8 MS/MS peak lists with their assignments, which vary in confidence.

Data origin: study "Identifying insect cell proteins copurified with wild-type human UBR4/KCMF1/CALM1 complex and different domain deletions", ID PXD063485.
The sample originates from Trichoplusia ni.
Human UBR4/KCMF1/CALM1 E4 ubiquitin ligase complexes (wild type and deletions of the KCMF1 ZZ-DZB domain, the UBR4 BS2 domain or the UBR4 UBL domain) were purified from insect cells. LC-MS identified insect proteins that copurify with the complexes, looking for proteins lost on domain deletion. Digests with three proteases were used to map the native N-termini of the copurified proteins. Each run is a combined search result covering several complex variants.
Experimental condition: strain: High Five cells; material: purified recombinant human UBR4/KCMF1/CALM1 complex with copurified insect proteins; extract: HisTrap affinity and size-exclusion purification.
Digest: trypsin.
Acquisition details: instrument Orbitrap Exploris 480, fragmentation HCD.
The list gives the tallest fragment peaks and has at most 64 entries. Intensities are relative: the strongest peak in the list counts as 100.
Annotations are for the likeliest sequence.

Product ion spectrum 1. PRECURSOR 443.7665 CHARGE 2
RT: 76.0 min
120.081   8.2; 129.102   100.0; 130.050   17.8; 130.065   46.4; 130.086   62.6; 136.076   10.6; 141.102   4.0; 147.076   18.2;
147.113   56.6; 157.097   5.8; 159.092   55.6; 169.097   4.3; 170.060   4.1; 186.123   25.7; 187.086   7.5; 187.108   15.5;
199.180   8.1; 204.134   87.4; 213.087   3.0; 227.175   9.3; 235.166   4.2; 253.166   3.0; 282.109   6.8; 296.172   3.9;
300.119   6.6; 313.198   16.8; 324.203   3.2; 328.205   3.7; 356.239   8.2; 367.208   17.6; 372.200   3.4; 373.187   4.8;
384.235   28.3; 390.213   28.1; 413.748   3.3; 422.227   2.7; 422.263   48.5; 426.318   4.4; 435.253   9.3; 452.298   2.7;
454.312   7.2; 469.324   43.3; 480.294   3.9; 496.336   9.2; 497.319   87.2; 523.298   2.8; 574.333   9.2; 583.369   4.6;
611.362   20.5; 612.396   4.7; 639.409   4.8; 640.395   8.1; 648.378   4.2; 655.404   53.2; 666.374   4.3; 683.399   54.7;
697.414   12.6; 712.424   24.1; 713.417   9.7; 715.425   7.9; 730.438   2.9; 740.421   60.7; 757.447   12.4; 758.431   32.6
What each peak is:
a1 129.10
y1-NH3 130.09
y1 147.11
b1 157.10
imm(W) 159.09
y2-H2O 186.12
y2-NH3 187.11
y2 204.13
b2-NH3 296.17
b2 313.20
a3 356.24
b3-NH3 367.21
y3-H2O 372.20
y3-NH3 373.19
b3 384.24
y3 390.21
precursor-NH3++ 435.25
a4 469.32
b4-NH3 480.29
b4 497.32
y5 574.33
a5 655.40
b5-NH3 666.37
b5 683.40
a6 712.42
y6 730.44
b6 740.42
ID: (+43.01)-LRAIWGK
Assignment confidence: probable
Formula: C41H67N13O9; Measured neutral mass: 885.518 Da; Order not shown by the fragments: none

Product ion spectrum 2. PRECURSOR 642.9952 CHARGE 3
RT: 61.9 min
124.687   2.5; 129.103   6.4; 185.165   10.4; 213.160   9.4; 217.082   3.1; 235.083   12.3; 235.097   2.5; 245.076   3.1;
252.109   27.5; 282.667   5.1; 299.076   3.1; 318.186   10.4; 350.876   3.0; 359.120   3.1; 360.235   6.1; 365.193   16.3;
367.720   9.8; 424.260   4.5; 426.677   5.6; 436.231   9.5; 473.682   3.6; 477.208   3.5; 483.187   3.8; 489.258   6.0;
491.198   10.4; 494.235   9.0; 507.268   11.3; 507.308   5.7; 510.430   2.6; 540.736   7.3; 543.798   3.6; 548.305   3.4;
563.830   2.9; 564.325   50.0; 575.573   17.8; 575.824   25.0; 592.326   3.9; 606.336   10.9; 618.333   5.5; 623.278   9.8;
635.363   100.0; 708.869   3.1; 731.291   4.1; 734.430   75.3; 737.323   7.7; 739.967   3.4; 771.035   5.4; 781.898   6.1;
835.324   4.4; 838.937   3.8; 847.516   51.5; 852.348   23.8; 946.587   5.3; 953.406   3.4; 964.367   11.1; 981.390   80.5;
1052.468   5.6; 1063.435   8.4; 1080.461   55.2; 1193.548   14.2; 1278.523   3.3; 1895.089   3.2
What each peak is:
y1-H2O 129.10
internal VL-CO 185.17
internal VL 213.16
internal DE-CO 217.08
b2-NH3 235.08
internal DE 245.08
b2 252.11
y5++ 282.67
y6++ 318.19
internal END 359.12
y3 360.24
b3 365.19
y7++ 367.72
y8++ 424.26
b7++ 426.68
b4-NH3 477.21
b8++ 491.20
b4 494.24
y4 507.31
b9++ 540.74
y5 564.33
y6-NH3 618.33
b5 623.28
y6 635.36
y7 734.43
b6 737.32
y14++ 781.90
b7-NH3 835.32
y8 847.52
b7 852.35
y9 946.59
b8-NH3 964.37
b8 981.39
a9 1052.47
b9-NH3 1063.44
b9 1080.46
b10 1193.55
ID: NHIEENDEVLVAGFGRK
Assignment confidence: confident
Formula: C83H131N25O28; Measured neutral mass: 1925.964 Da; Order not shown by the fragments: N1-H2, G15-K17

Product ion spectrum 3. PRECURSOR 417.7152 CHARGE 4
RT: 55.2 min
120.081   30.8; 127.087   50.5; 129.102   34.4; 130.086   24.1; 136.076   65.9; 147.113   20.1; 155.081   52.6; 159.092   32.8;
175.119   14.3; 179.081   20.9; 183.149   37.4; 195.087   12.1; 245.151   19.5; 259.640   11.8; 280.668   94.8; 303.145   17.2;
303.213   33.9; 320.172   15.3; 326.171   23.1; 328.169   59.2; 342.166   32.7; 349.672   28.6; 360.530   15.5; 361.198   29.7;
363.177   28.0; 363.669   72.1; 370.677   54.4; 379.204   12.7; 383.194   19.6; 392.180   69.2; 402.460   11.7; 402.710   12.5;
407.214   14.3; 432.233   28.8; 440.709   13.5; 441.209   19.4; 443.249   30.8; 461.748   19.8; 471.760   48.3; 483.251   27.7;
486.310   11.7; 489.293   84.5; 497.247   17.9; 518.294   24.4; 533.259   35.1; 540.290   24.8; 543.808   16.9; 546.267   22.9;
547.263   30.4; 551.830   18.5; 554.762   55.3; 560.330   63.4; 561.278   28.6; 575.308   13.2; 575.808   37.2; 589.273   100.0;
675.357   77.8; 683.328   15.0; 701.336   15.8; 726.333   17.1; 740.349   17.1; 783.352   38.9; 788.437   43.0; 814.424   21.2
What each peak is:
internal GP-CO 127.09
y1-H2O 129.10
y1-NH3 130.09
imm(Y) 136.08
y1 147.11
internal GP 155.08
imm(W) 159.09
a1 179.08
internal HG 195.09
y3++ 245.15
y4++ 280.67
y2 303.21
internal PLD 326.17
y9+++ 360.53
b2 363.18
b5++ 363.67
internal GPLD 383.19
b6++ 392.18
a3 432.23
b7++ 440.71
y7++ 443.25
y8++ 471.76
y3 489.29
b8++ 497.25
y9++ 540.29
b9++ 554.76
y4 560.33
a4 561.28
b4 589.27
y5 675.36
b5 726.33
b6 783.35
y6 788.44
ID: (+43.01)-YRPEHGPLDAWRK
Assignment confidence: probable
Formula: C75H110N24O20; Measured neutral mass: 1666.832 Da; Order not shown by the fragments: Y1-R2, P3-E4

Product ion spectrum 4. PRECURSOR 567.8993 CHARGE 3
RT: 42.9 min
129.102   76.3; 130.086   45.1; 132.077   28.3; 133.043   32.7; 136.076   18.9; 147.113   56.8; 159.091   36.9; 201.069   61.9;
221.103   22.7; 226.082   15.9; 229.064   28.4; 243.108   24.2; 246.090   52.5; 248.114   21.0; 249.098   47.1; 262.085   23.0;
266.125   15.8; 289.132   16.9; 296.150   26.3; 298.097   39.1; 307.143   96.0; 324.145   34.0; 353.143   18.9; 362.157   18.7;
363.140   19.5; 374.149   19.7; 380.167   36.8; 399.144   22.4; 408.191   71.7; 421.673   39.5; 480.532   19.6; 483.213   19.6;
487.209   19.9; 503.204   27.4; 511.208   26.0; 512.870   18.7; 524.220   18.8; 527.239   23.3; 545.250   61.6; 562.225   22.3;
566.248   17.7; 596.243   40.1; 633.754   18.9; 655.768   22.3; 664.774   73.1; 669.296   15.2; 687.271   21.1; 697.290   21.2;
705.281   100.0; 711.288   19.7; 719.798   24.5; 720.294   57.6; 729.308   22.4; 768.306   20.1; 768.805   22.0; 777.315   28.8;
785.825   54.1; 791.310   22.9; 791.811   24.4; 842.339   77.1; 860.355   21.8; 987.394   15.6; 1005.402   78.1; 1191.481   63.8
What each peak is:
y1-H2O 129.10
y1-NH3 130.09
imm(C(cam)) 133.04
imm(Y) 136.08
y1 147.11
imm(W) 159.09
b2-NH3 229.06
internal NQ 243.11
b2 246.09
internal TC(+57.02) 262.09
internal QH 266.13
y2-H2O 289.13
internal HW-CO 296.15
internal HC(+57.02) 298.10
y2 307.14
internal HW 324.15
y5++ 353.14
b3 374.15
internal NQH 380.17
internal C(+57.02)HT 399.14
y3 408.19
y6++ 421.67
a4 483.21
internal HWY 487.21
y7++ 503.20
b4 511.21
y11+++ 524.22
y4-H2O 527.24
y4 545.25
precursor-NH3+++ 562.23
internal NQHW 566.25
y8++ 596.24
y9-H2O++ 655.77
y9++ 664.77
a5 669.30
y5-H2O 687.27
b5 697.29
y5 705.28
y10-H2O++ 719.80
y10-NH3++ 720.29
y11-NH3++ 777.32
y11++ 785.83
y6 842.34
b6 860.36
y7-H2O 987.39
y7 1005.40
y8 1191.48
ID: MNQHWYHC(+57.02)HTC(+57.02)K
Assignment confidence: confident
Formula: C72H100N24O19S3; Measured neutral mass: 1700.676 Da; Order not shown by the fragments: none

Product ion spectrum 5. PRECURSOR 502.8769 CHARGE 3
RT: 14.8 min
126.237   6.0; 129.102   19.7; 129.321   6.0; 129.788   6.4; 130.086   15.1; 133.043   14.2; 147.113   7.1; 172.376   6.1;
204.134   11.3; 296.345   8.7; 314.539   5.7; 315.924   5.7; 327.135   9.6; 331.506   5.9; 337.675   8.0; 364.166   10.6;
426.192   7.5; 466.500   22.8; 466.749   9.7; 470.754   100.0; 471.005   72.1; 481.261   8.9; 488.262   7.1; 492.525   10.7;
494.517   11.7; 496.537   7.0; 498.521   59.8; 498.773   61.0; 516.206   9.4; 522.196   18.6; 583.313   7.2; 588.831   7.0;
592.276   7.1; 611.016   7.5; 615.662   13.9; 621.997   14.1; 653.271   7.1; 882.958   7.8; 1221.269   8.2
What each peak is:
y1-H2O 129.10
y1-NH3 130.09
imm(C(cam)) 133.04
y1 147.11
y2 204.13
b5++ 327.14
y3 364.17
precursor-H2O+++ 496.54
b4 516.21
b8++ 522.20
y5 592.28
b5 653.27
ID: DDERHTC(+57.02)EVC(+57.02)GK selected as M+1
Assignment confidence: confident
Formula: C57H92N20O24S2; Measured neutral mass: 1505.609 Da (M+1 peak); Order not shown by the fragments: D1-R4, T6-C7

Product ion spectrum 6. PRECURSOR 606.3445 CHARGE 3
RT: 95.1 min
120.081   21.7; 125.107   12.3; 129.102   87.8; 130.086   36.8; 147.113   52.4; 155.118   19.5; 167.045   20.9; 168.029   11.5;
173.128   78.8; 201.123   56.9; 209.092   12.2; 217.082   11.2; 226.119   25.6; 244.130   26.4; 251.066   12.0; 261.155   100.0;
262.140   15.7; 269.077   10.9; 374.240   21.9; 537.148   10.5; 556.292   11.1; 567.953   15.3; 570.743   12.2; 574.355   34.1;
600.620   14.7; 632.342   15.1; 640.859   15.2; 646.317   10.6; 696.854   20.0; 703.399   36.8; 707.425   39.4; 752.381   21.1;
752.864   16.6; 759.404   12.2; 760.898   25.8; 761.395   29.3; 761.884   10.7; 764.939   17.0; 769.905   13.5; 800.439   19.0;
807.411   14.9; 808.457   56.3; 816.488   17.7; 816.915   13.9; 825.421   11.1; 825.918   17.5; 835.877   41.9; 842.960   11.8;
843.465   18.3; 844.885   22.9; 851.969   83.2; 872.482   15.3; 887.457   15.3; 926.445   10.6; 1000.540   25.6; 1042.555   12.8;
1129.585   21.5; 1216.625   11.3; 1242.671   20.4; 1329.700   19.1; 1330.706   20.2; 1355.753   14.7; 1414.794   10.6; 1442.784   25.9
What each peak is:
y1-H2O 129.10
y1-NH3 130.09
y1 147.11
a2 173.13
b2 201.12
internal ES 217.08
y2-NH3 244.13
y2 261.16
y3 374.24
y5 574.36
b6 646.32
y6 703.40
y12++ 707.43
b7 759.40
y13++ 764.94
y14++ 808.46
y7 816.49
y15-H2O++ 842.96
y15-NH3++ 843.47
y15++ 851.97
b8 872.48
b9 1000.54
b11 1242.67
b12 1329.70
b12 M+1 1330.71
a13 1414.79
b13 1442.78
ID: LSSDSRLLQLESLINK selected as M+1
Assignment confidence: confident
Formula: C78H138N22O27; Measured neutral mass: 1816.012 Da (M+1 peak); Order not shown by the fragments: S5-R6

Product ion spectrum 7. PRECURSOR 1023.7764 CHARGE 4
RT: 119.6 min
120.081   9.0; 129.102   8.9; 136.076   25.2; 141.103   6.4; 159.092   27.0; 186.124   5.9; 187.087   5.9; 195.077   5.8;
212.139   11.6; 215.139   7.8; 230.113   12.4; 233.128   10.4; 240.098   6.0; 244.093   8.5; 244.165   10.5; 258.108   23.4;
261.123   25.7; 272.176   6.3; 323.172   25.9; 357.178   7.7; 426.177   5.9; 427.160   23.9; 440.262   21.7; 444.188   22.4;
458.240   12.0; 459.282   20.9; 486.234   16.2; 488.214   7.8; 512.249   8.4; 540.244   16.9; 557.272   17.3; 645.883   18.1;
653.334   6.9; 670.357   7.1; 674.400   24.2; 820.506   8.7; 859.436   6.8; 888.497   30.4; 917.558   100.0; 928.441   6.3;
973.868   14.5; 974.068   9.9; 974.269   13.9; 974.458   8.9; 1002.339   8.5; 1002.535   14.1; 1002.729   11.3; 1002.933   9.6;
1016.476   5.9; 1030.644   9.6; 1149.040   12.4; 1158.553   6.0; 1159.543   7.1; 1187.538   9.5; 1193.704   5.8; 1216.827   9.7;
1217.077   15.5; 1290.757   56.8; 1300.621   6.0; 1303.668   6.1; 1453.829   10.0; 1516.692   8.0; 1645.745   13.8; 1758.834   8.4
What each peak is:
imm(F) 120.08
y1-H2O 129.10
imm(Y) 136.08
imm(W) 159.09
internal TI 215.14
a2 230.11
internal YP-CO 233.13
b2-H2O 240.10
y2 244.17
b2 258.11
internal YP 261.12
internal PPQ 323.17
b3-H2O 426.18
b3-NH3 427.16
b3 444.19
y8++ 459.28
internal PPQY 486.23
internal PNFE 488.21
b4-NH3 540.24
b4 557.27
y11++ 645.88
b5-NH3 653.33
b5 670.36
internal PPHITK 674.40
y7 820.51
y15++ 888.50
y8 917.56
y9 1030.64
b18-H2O++ 1149.04
y10 1193.70
y11 1290.76
y12 1453.83
ID: QEWLIEDTIGNWWRPNFEPPQYPYIPPHITKPK selected as M+2
Assignment confidence: likely
Alternatives: QEWLIEDTIGNWWRPN(+0.98)FEPPQYPYIPPHITKPK selected as M+1 (unlikely); QEWLIEDTIGN(+0.98)WWRPNFEPPQYPYIPPHITKPK selected as M+1 (unlikely)
Measured neutral mass: 4091.076 Da (M+2 peak)

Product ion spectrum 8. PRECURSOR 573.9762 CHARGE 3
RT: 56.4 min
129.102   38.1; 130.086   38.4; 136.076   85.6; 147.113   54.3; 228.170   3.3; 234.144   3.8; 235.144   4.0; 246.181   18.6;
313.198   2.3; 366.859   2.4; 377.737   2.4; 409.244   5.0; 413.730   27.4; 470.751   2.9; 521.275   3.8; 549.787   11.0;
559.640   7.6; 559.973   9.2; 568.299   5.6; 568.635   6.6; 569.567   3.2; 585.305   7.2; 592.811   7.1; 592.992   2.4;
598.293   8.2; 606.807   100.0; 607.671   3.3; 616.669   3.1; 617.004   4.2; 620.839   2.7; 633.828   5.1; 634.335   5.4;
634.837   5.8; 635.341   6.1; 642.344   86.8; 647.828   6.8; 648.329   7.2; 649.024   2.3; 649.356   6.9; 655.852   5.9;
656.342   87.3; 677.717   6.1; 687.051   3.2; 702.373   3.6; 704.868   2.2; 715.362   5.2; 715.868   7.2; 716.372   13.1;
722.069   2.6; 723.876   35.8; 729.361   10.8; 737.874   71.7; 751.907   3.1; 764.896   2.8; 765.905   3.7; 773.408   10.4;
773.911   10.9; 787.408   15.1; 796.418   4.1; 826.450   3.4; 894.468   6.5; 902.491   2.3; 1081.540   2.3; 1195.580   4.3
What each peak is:
a1 129.10
y1-NH3 130.09
imm(Y) 136.08
y1 147.11
y2-H2O 228.17
y2 246.18
b2 313.20
y3 409.24
b6++ 413.73
b7++ 470.75
b8++ 521.28
b9++ 549.79
precursor-NH3+++ 568.30
precursor-NH3+++ M+1 568.64
b10-NH3++ 598.29
b10++ 606.81
y11++ 647.83
y11++ M+1 648.33
b11++ 656.34
b12-NH3++ 729.36
b12++ 737.87
y13-H2O++ 773.41
y13-H2O++ M+1 773.91
b13++ 787.41
b6 826.45
y8 894.47
b9-NH3 1081.54
b10-NH3 1195.58
ID: (+43.01)-LRIREDNTGNVYVK
Assignment confidence: possible
Measured neutral mass: 1718.907 Da